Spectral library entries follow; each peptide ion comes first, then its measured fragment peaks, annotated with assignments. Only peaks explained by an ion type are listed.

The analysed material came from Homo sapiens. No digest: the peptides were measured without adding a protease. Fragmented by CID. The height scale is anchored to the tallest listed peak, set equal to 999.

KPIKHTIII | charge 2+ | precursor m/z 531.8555
[
(245.1851,116) [y2]
(321.2278,25) [b3-H2O]
(339.2373,26) [b3]
(400.7616,29) [b7-H2O(2+)]
(409.7652,129) [b7(2+)]
(457.3016,245) [b8-H2O(2+)]
(465.2823,15) [int. HTII]
(466.3068,999) [b8(2+)]
(467.3329,50) [b4]
(596.3746,46) [y5]
(690.4266,22) [int. PIKHTI]
(705.4431,20) [b6]
(800.5110,25) [b7-H2O]
(801.5006,17) [b7-NH3]
(818.5229,281) [b7]
(934.6075,81) [y8]
]
Estimated confidence: near certain